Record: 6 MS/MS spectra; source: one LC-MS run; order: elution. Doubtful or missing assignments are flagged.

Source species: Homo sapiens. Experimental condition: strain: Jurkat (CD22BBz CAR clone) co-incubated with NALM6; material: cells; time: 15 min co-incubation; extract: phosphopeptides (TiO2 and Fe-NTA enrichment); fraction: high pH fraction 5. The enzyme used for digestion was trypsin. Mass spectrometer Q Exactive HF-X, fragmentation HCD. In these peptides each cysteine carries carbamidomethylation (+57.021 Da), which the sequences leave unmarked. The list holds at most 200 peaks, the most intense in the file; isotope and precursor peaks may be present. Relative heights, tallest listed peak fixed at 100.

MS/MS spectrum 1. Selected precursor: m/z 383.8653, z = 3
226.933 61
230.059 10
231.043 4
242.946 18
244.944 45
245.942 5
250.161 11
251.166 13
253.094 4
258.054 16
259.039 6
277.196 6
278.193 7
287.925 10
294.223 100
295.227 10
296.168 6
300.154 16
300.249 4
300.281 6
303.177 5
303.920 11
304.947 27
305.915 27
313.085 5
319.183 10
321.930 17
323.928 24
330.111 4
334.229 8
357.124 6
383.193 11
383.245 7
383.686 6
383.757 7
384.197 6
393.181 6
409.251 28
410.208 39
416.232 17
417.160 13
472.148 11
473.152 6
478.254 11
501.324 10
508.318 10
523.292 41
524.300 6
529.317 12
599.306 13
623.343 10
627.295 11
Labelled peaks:
296.168: y2 +DR[+6.0201]
410.208: y3 +N
523.292: y4 +L
250.161: b2 +SR[+6.0201]
417.160: b3 +S[+79.9663]
627.295: b5 +PL
393.181: y3-NH3
319.183: b3-H3PO4
416.232: b4-H3PO4
529.317: b5-H3PO4
524.300: y4 isotope
Call: SR[+6.0201]S[+79.9663]PLLNDR[+6.0201]
Confidence: 95%
Formula: C31[13C]12H77N16O18P
Theoretical neutral mass: 1148.5742 Da
Explained intensity: 22%
Bonds covered: 5 of 8
Organism: Homo sapiens
Stretches of unproven order: S1-R2, P4-L5, D8-R9

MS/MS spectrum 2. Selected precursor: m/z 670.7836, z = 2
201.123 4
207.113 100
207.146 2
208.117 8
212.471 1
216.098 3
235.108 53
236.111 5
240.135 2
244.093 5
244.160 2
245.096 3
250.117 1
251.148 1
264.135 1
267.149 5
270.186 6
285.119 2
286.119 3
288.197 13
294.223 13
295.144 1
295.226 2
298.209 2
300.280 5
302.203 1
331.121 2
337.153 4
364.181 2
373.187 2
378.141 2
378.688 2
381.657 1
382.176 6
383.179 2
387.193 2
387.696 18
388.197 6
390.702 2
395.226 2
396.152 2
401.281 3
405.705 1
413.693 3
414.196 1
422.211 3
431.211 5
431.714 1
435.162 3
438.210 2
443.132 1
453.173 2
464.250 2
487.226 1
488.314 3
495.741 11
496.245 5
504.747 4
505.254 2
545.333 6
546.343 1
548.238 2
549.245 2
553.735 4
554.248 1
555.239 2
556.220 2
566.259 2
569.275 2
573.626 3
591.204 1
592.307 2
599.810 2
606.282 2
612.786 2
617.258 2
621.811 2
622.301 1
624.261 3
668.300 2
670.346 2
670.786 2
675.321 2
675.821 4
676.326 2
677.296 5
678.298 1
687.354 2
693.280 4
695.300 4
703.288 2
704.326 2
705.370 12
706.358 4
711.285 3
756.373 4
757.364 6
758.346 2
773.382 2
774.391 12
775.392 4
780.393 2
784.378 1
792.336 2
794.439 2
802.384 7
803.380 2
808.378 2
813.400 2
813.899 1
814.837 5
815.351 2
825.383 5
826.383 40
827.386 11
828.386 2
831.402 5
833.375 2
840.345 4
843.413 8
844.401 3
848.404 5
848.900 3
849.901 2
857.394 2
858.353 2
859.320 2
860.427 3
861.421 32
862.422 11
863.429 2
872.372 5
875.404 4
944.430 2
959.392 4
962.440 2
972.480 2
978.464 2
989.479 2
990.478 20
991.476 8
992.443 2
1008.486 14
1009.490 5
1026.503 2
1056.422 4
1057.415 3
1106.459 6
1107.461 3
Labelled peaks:
288.197: y2 +HK[+4.0251]
401.281: y3 +L
488.314: y4 +S
545.333: y5 +G
705.370: y6 +C
872.372: y7 +S[+79.9663]
959.392: y8 +S
1106.459: y9 +F
553.735: y9++
235.108: b2 +SF
382.176: b3 +F
270.186: y2-H2O
687.354: y6-H2O
774.391: y7-H3PO4
387.696: y7-H3PO4++
861.421: y8-H3PO4
431.211: y8-H3PO4++
1008.486: y9-H3PO4
504.747: y9-H3PO4++
207.113: a2
670.786: precursor++
201.123: internal-SL
251.148: internal-LH
267.149: internal-FF-CO
295.144: internal-FF
208.117: a2 isotope
236.111: b2 isotope
383.179: b3 isotope
388.197: y7-H3PO4++ isotope
431.714: y8-H3PO4++ isotope
505.254: y9-H3PO4++ isotope
775.392: y7-H3PO4 isotope
862.422: y8-H3PO4 isotope
863.429: y8-H3PO4 2nd isotope
1009.490: y9-H3PO4 isotope
1107.461: y9 isotope
Call: SFFSS[+79.9663]CGSLHK[+4.0251]
Confidence: 99%
Formula: C55H78[2H]4N15O20PS
Theoretical neutral mass: 1339.5570 Da
Explained intensity: 50%
Bonds covered: 8 of 10
Organism: Homo sapiens
Stretches of unproven order: S1-F2, H10-K11

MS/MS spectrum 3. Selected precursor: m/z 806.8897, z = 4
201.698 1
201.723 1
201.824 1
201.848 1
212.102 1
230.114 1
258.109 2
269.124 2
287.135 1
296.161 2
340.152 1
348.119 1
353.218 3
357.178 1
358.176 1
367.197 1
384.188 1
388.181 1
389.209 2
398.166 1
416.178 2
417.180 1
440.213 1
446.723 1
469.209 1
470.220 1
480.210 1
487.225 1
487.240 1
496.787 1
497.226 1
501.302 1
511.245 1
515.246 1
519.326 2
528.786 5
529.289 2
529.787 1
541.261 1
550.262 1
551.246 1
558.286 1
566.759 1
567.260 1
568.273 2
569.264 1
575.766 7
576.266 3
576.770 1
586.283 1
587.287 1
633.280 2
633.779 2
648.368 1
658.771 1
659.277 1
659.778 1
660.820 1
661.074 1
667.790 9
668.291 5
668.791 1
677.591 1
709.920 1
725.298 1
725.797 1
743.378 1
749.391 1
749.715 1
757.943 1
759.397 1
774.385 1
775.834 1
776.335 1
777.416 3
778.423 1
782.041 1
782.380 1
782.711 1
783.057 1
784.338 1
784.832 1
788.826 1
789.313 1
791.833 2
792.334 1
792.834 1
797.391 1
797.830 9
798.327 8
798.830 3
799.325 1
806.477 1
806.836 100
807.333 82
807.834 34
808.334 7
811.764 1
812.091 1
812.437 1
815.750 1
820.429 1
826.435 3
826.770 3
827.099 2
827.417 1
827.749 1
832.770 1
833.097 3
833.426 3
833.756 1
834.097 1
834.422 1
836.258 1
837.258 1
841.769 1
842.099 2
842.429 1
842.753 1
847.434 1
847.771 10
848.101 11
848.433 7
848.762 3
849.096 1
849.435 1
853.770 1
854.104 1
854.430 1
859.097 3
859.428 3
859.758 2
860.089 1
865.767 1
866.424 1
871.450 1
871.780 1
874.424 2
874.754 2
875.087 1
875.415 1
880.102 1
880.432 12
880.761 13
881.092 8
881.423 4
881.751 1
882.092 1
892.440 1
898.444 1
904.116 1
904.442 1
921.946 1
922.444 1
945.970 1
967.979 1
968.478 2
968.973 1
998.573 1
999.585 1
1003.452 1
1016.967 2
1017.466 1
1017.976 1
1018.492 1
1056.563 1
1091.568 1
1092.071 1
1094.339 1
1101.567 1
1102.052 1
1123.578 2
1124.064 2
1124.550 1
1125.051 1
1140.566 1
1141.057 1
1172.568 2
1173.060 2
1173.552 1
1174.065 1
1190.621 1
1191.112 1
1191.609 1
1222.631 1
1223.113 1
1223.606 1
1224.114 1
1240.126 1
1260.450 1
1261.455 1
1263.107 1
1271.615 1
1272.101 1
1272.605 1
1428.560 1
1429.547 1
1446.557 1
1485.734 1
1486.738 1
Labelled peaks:
797.391: y7
1056.563: y9 +PR[+6.0201]
528.786: y9++
1016.967: y18++
1172.568: y21++ +PLT
782.041: y21+++
1271.615: y23++ +PT
880.432: y24+++ +P
904.116: y25+++ +A
287.135: b3 +GTQ
416.178: b4 +E
515.246: b5 +V
586.283: b6 +A
1091.568: b11
1263.107: b24++
496.787: y9-CH4SO++
967.979: y18-H3PO4++
1018.492: y19-H3PO4++
1123.578: y21-H3PO4++
1140.566: y21-CH4SO++
1222.631: y23-H3PO4++
269.124: b3-H2O
398.166: b4-H2O
568.273: b6-H2O
569.264: b6-NH3
388.181: a4
558.286: a6
296.161: internal-PPT
357.178: internal-QEV
367.197: internal-APPT
417.180: b4 isotope
529.289: y9++ isotope
529.787: y9++ 2nd isotope
587.287: b6 isotope
782.380: y21+++ isotope
782.711: y21+++ 2nd isotope
880.761: y24+++ isotope
881.092: y24+++ 2nd isotope
881.423: y24+++ 3rd isotope
968.478: y18-H3PO4++ isotope
968.973: y18-H3PO4++ 2nd isotope
1017.466: y18++ isotope
1017.976: y18++ 2nd isotope
1173.060: y21++ isotope
1173.552: y21++ 2nd isotope
Call: GTQEVAPPTPLTPTSHTANTS[+79.9663]PR[+6.0201]PVSGM[+15.9949]ER[+6.0201]
Confidence: 55%
Next best: GTQEVAPPTPLTPTS[+79.9663]HTANTSPR[+6.0201]PVSGM[+15.9949]ER[+6.0201], 15%; GTQEVAPPTPLTPT[+79.9663]SHTANTSPR[+6.0201]PVSGM[+15.9949]ER[+6.0201], 10%; GTQEVAPPTPLTPTSHT[+79.9663]ANTSPR[+6.0201]PVSGM[+15.9949]ER[+6.0201], 5%
Localization is not certain.
Organism: Homo sapiens

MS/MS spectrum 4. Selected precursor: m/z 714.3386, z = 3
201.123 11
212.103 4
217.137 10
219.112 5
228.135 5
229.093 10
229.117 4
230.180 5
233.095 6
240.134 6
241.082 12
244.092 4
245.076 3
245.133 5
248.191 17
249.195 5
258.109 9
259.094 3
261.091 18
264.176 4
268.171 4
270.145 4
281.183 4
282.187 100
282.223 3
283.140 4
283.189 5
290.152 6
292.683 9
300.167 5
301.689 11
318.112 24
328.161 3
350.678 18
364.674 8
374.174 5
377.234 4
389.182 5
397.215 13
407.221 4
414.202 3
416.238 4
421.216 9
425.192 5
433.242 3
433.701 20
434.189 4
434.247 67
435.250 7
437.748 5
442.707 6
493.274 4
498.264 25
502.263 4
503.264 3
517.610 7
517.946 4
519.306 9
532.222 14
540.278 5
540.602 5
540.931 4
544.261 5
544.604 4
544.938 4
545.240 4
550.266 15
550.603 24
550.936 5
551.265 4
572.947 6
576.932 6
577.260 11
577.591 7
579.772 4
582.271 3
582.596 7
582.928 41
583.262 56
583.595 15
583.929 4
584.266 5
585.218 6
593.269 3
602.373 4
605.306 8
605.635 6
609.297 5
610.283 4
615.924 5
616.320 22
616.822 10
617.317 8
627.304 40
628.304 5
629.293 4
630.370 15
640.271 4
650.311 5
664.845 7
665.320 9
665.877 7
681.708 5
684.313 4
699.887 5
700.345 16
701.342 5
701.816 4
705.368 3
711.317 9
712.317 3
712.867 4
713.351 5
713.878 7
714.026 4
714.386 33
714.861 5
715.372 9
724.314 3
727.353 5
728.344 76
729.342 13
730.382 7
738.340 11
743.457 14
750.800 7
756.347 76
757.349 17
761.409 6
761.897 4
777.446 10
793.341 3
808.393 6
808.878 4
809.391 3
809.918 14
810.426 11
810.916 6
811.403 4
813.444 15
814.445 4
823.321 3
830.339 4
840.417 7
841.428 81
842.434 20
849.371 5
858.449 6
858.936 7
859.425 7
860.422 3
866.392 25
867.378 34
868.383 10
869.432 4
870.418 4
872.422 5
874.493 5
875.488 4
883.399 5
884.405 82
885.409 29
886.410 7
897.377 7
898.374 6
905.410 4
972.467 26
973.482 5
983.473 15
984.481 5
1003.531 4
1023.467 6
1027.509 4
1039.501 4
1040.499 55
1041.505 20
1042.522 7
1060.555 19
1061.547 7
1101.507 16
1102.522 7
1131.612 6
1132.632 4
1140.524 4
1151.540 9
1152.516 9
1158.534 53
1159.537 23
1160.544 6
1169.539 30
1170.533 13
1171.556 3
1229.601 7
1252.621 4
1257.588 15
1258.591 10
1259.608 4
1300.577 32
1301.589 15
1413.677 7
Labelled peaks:
282.187: y2 +TR[+6.0201]
397.215: y3 +D
498.264: y4 +T
627.304: y5 +E
756.347: y6 +E
884.405: y7 +Q
442.707: y7++
983.473: y8 +V
1040.499: y9 +G
1169.539: y10 +E
1300.577: y11 +M
264.176: b2 +R[+6.0201]T
532.222: b4 +ST[+79.9663]
728.344: b6 +PV
364.674: b6++
841.428: b7 +I
421.216: b7++
972.467: b8 +M
1101.507: b9 +E
1158.534: b10 +G
579.772: b10++
609.297: y5-H2O
610.283: y5-NH3
738.340: y6-H2O
866.392: y7-H2O
867.378: y7-NH3
433.701: y7-H2O++
434.189: y7-NH3++
1023.467: y9-NH3
1152.516: y10-NH3
434.247: b4-H3PO4
630.370: b6-H3PO4
711.317: b6-NH3
743.457: b7-H3PO4
874.493: b8-H3PO4
437.748: b8-H3PO4++
1003.531: b9-H3PO4
1060.555: b10-H3PO4
1140.524: b10-H2O
700.345: a6
217.137: internal-IM-CO
228.135: internal-VQ
233.095: internal-ME-CO
241.082: internal-EE-H2O
245.133: internal-IM
258.109: internal-QE
259.094: internal-EE
261.091: internal-ME
318.112: internal-MEG
374.174: internal-IME
414.202: internal-EGVQ
283.189: y2 isotope
435.250: b4-H3PO4 isotope
628.304: y5 isotope
701.342: a6 isotope
712.317: b6-NH3 isotope
729.342: b6 isotope
757.349: y6 isotope
842.434: b7 isotope
868.383: y7-NH3 isotope
885.409: y7 isotope
886.410: y7 2nd isotope
984.481: y8 isotope
1041.505: y9 isotope
1159.537: b10 isotope
1160.544: b10 2nd isotope
1170.533: y10 isotope
1301.589: y11 isotope
Call: R[+6.0201]TST[+79.9663]PVIMEGVQEETDTR[+6.0201]
Confidence: 50%
Next best: R[+6.0201]TS[+79.9663]TPVIMEGVQEETDTR[+6.0201], 30%; R[+6.0201]T[+79.9663]STPVIMEGVQEETDTR[+6.0201], 15%
Localization is not certain.
Organism: Homo sapiens

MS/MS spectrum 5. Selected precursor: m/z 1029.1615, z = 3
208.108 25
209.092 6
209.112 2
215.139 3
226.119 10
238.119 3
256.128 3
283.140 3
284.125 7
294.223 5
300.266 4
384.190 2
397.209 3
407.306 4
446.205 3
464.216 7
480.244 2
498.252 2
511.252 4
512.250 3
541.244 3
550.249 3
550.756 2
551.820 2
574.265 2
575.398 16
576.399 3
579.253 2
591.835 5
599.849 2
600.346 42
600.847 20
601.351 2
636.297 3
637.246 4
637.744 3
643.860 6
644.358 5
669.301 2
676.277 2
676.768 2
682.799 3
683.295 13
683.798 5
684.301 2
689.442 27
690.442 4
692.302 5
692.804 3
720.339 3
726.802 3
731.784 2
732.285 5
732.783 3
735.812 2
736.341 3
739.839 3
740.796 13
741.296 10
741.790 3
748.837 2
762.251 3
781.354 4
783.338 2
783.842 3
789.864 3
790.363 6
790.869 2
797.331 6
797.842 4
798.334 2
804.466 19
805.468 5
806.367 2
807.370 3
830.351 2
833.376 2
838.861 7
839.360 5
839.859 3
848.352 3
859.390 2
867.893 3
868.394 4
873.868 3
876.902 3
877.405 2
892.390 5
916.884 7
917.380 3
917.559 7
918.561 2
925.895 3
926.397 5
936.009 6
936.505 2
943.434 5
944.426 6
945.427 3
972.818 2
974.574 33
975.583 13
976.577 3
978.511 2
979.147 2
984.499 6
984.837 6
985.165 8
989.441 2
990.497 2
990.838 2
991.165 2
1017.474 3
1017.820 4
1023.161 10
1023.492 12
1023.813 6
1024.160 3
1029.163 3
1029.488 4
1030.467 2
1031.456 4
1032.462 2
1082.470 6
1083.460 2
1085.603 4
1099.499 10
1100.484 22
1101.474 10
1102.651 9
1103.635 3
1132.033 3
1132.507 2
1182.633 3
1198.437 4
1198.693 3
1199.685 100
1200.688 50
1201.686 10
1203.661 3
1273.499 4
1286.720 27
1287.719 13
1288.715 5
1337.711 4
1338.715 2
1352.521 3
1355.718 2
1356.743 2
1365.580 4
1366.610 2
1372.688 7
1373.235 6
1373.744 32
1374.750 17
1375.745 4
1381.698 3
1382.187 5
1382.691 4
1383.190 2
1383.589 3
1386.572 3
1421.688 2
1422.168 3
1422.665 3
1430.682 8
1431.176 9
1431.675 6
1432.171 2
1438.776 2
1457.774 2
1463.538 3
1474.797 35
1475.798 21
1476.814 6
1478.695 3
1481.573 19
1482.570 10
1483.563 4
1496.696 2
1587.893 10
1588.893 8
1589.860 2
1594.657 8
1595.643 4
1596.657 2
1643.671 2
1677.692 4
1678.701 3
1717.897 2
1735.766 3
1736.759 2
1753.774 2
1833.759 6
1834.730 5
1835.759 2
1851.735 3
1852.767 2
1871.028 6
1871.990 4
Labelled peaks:
294.223: y2 +LR[+6.0201]
407.306: y3 +L
575.398: y5 +PA
689.442: y6 +N
804.466: y7 +D
917.559: y8 +L
974.574: y9 +G
551.820: y10++ +Q
1199.685: y11 +P
600.346: y11++
1286.720: y12 +S
643.860: y12++
1373.744: y13 +S
1474.797: y14 +T
1587.893: y15 +I
936.009: y18++ +PGE
1430.682: y27++
226.119: b2 +QP
1085.603: y10-NH3
591.835: y11-NH3++
1457.774: y14-NH3
1381.698: y27-H3PO4++
1421.688: y27-H2O++
1422.168: y27-NH3++
208.108: b2-H2O
209.092: b2-NH3
464.216: b5-NH3
720.339: b7-NH3
807.370: b8-NH3
943.434: b9-H2O
944.426: b9-NH3
1031.456: b10-NH3
1198.437: b11-NH3
1352.521: b13-NH3
636.297: b13-H3PO4++
676.277: b13-H2O++
676.768: b13-NH3++
1481.573: b14-NH3
740.796: b14-H2O++
1594.657: b15-NH3
797.331: b15-H2O++
797.842: b15-NH3++
848.352: b16-NH3++
1132.507: b22-H2O++
1023.161: precursor-H2O+++
1029.163: precursor+++
215.139: internal-IT
238.119: internal-PGT-H2O
256.128: internal-PGT
283.140: internal-PQG
284.125: internal-PGE
384.190: internal-PGTQ
397.209: internal-PGEI
511.252: internal-PQGLD
512.250: internal-PGTQQ
209.112: b2-H2O isotope
576.399: y5 isotope
600.847: y11++ isotope
601.351: y11++ 2nd isotope
644.358: y12++ isotope
690.442: y6 isotope
741.296: b14-H2O++ isotope
805.468: y7 isotope
918.561: y8 isotope
936.505: y18++ isotope
945.427: b9-NH3 isotope
975.583: y9 isotope
1023.492: precursor-H2O+++ isotope
1029.488: precursor+++ isotope
1032.462: b10-NH3 isotope
1200.688: y11 isotope
1201.686: y11 2nd isotope
1287.719: y12 isotope
1288.715: y12 2nd isotope
1374.750: y13 isotope
1375.745: y13 2nd isotope
1422.665: y27-NH3++ isotope
1431.176: y27++ isotope
1431.675: y27++ 2nd isotope
1432.171: y27++ 3rd isotope
1475.798: y14 isotope
1476.814: y14 2nd isotope
1482.570: b14-NH3 isotope
1483.563: b14-NH3 2nd isotope
1588.893: y15 isotope
Call: QPPGTQQSHSS[+79.9663]PGEITSSPQGLDNPALLR[+6.0201]
Confidence: 95%
Formula: C120[13C]6H204N39O49P
Theoretical neutral mass: 3084.4609 Da
Explained intensity: 66%
Bonds covered: 15 of 28
Organism: Homo sapiens
Stretches of unproven order: Q1-P2, P3-S11, P12-E14, P25-A26, L28-R29

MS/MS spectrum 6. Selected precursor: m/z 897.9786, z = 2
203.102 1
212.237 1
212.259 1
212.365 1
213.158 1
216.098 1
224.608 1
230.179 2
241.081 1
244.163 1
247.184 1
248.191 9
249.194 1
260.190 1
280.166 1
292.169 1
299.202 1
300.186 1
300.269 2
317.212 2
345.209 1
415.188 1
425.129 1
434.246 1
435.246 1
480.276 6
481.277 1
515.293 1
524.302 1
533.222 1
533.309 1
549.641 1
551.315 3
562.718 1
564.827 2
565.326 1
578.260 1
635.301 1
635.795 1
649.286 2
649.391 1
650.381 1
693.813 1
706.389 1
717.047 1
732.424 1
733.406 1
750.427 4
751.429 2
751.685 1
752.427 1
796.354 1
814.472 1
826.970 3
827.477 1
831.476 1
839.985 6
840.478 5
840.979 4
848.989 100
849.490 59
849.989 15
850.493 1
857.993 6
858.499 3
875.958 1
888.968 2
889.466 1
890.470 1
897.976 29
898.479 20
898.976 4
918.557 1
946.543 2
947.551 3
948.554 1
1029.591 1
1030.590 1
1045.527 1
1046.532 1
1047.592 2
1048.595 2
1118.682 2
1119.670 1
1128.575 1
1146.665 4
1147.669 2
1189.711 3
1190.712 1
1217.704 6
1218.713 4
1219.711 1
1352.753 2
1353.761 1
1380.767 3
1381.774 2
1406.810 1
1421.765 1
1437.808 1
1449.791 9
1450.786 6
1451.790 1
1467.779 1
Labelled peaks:
248.191: y2 +PK[+4.0251]
415.188: y3 +S[+79.9663]
578.260: y4 +Y
649.286: y5 +A
1045.527: y9
292.169: b2 +R[+6.0201]E
750.427: b6
946.543: b8 +PV
1047.592: b9 +T
524.302: b9++
1146.665: b10 +V
1217.704: b11 +A
1380.767: b12 +Y
230.179: y2-H2O
317.212: y3-H3PO4
480.276: y4-H3PO4
551.315: y5-H3PO4
650.381: y6-H3PO4
947.551: y9-H3PO4
1128.575: y10-H2O
732.424: b6-H2O
733.406: b6-NH3
1029.591: b9-H2O
515.293: b9-H2O++
564.827: b10-H2O++
1449.791: b13-H3PO4
918.557: a8
1189.711: a11
848.989: precursor-H3PO4++
888.968: precursor-H2O++
897.976: precursor++
249.194: y2 isotope
481.277: y4-H3PO4 isotope
565.326: b10-H2O++ isotope
751.429: b6 isotope
752.427: b6 2nd isotope
849.490: precursor-H3PO4++ isotope
849.989: precursor-H3PO4++ 2nd isotope
850.493: precursor-H3PO4++ 3rd isotope
889.466: precursor-H2O++ isotope
898.479: precursor++ isotope
898.976: precursor++ 2nd isotope
948.554: y9-H3PO4 isotope
1030.590: b9-H2O isotope
1046.532: y9 isotope
1048.595: b9 isotope
1147.669: b10 isotope
1190.712: a11 isotope
1218.713: b11 isotope
1219.711: b11 2nd isotope
1381.774: b12 isotope
1450.786: b13-H3PO4 isotope
1451.790: b13-H3PO4 2nd isotope
Call: R[+6.0201]EIMLTPVTVAYS[+79.9663]PK[+4.0251]
Confidence: 99%
Formula: C71[13C]6H126[2H]4N19O25PS
Theoretical neutral mass: 1793.9396 Da
Explained intensity: 85%
Bonds covered: 8 of 14
Organism: Homo sapiens
Stretches of unproven order: R1-E2, I3-T6, P7-V8, P14-K15